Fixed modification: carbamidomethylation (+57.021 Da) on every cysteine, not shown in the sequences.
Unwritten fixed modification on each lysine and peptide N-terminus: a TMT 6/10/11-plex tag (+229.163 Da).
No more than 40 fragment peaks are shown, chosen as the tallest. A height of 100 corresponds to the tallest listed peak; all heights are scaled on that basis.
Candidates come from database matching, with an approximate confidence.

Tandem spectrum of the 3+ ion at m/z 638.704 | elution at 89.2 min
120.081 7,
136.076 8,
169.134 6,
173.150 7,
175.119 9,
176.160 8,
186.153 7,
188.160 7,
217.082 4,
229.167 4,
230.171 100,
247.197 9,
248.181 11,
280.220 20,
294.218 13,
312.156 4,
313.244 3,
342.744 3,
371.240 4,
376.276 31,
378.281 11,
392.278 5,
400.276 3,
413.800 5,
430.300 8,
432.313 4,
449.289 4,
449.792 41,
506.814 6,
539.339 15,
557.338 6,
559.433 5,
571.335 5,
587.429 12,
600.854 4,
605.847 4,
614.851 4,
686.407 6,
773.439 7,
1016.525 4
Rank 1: KPVDNESFYK (prob. 0.99)
PTMs: only the fixed ones
Elemental formula: C80[13C]12H143N16[15N]3O24
Share of listed intensity explained: 67%
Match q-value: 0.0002
Protein: J domain-containing protein (EMIHUDRAFT_198360, R1DEA1)
Location: 31-40
Precursor neutral mass: 1913.090 Da
Order not fixed by the main ion series: none
Fragment assignments:
120.081 7 = Imm-F,
136.076 8 = Imm-Y,
169.134 6 = ?,
173.150 7 = ?,
175.119 9 = ?,
176.160 8 = ?,
186.153 7 = ?,
188.160 7 = ?,
217.082 4 = int(ES),
229.167 4 = ?,
230.171 100 = cleaved tag,
247.197 9 = ?,
248.181 11 = ?,
280.220 20 = ?,
294.218 13 = b1++,
312.156 4 = int(PVD),
313.244 3 = ?,
342.744 3 = b2++,
371.240 4 = ?,
376.276 31 = y1,
378.281 11 = ?,
392.278 5 = b3++,
400.276 3 = ?,
413.800 5 = ?,
430.300 8 = ?,
432.313 4 = ?,
449.289 4 = ?,
449.792 41 = b4++,
506.814 6 = b5++,
539.339 15 = y2,
557.338 6 = ?,
559.433 5 = a1,
571.335 5 = b6++,
587.429 12 = b1,
600.854 4 = ?,
605.847 4 = b7-H2O++,
614.851 4 = b7++,
686.407 6 = y3,
773.439 7 = y4,
1016.525 4 = y6

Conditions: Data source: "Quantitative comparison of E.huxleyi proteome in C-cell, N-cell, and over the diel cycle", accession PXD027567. The sample derives from Emiliania huxleyi. The proteins were cleaved with trypsin. Acquisition details: instrument Q Exactive HF, fragmentation HCD.